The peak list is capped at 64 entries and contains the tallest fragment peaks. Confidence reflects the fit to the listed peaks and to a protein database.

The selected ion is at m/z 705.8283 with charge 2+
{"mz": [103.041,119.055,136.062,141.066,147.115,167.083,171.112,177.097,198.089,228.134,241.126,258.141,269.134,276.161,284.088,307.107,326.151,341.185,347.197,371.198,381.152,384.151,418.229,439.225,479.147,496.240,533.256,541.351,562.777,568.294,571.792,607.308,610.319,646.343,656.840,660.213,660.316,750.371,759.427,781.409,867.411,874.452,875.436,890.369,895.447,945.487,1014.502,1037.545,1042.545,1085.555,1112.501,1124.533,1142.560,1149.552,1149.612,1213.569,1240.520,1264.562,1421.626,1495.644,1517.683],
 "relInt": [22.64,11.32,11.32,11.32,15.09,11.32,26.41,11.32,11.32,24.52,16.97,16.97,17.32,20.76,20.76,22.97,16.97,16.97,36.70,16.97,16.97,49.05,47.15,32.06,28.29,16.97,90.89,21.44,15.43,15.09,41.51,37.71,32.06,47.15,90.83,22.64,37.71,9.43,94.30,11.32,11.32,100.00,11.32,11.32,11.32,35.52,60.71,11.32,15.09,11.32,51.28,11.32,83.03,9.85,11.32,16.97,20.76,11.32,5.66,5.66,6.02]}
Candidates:
1. VAGAS[Phospho]ADILDAAEK, probability 0.99
Precursor error: -1.3 ppm
Share of listed intensity explained: 60%
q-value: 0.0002
Order taken from the database: V1-A2, A12-E13
Peak assignments:
874.45	y8
759.43	y7
533.26	y5
656.84	precursor-H3PO4++
1142.56	y12-H3PO4
1014.50	y10-H3PO4
1112.50	y10
418.23	y4
646.34	y6
571.79	y12-H3PO4++
607.31	y13-H3PO4++
347.20	y3
945.49	y9
439.23	b6-H3PO4
171.11	b2
228.13	b3
258.14	y2-H2O
147.12	y1
895.45	b10-H3PO4
1037.55	b12-H3PO4
1085.56	y11-H3PO4
1264.56	b13

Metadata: The sample was prepared from Arabidopsis thaliana. Protein digestion was performed with trypsin. The experiment used TripleTOF 5600 as its mass spectrometer.